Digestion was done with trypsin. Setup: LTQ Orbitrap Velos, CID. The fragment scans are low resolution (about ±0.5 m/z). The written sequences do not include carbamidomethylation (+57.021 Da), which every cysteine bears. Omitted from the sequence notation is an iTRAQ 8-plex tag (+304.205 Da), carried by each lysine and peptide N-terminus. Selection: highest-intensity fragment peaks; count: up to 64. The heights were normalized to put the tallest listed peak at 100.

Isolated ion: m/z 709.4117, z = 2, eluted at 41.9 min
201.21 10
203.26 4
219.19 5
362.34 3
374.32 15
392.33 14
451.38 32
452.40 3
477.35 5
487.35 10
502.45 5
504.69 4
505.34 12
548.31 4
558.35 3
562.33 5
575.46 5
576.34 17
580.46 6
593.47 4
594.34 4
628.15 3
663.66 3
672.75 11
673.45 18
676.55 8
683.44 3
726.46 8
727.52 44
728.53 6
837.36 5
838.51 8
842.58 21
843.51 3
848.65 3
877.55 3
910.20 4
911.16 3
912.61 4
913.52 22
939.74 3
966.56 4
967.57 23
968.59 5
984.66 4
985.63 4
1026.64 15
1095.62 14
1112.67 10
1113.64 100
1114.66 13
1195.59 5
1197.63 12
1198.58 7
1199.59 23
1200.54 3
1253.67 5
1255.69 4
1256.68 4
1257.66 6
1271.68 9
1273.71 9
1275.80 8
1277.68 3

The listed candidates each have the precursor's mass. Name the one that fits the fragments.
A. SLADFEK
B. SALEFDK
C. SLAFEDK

A, SLADFEK.

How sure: 99%
Marked peaks: 727.52 is y3 | 451.38 is y1 | 967.57 is b6 | 913.52 is y5 | 842.58 is y4 | 673.45 is b4-H2O | 576.34 is b3 | 1026.64 is y6 | 392.33 is b1 | 505.34 is b2 | 487.35 is b2-H2O | 838.51 is b5 | 580.46 is y2 | 728.53 is y3 isotope | 562.33 is y2-H2O | 968.59 is b6 isotope | 477.35 is a2 | 452.40 is y1 isotope | 558.35 is b3-H2O | 843.51 is y4 isotope